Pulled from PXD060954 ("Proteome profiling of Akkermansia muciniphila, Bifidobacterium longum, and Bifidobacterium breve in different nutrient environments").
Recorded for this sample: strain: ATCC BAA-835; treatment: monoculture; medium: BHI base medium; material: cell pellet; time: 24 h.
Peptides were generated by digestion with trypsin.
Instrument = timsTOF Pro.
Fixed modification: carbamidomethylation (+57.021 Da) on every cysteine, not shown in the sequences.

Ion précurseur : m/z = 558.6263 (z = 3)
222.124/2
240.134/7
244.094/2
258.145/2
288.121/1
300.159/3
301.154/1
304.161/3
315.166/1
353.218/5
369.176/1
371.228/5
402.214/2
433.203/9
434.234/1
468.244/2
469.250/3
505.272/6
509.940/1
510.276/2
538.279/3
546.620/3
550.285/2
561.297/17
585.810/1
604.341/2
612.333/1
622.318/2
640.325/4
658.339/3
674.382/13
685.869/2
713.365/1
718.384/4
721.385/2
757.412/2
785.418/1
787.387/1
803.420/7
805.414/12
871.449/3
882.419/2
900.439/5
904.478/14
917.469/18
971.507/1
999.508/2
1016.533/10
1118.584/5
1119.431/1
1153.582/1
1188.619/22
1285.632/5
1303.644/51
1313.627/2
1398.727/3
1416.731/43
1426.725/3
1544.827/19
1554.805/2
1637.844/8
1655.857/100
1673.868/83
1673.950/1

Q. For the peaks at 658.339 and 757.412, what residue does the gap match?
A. That is a gap of 99.073, so it matches valine (V) (residue mass 99.068).

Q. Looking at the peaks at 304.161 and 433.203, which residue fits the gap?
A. The match is glutamate (E): gap 129.042, residue mass 129.043.

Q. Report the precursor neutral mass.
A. Computed: 1672.857 Da. Method: (m/z − 1.00728) × 3.

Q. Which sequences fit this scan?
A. EKIDATVNELKEER
Confidence: very strong, 99%
Other contenders: none in contention

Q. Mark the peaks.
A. 304.161 y2, 433.203 y3, 561.297 y4, 674.382 y5, 803.420 y6, 402.214 y6^2+, 917.469 y7, 1016.533 y8, 1188.619 y10, 1303.644 y11, 1416.731 y12, 1544.827 y13, 258.145 b2, 371.228 b3, 658.339 b6, 757.412 b7, 871.449 b8, 785.418 y6-H2O, 900.439 y7-NH3, 999.508 y8-NH3, 550.285 y9-H2O^2+, 585.810 y10-H2O^2+, 1285.632 y11-H2O, 1398.727 y12-H2O, 240.134 b2-H2O, 353.218 b3-H2O, 468.244 b4-H2O, 640.325 b6-H2O, 612.333 b11-H2O^2+, 1673.868 precursor, 244.094 int NE, 288.121 int DAT, 315.166 int TVN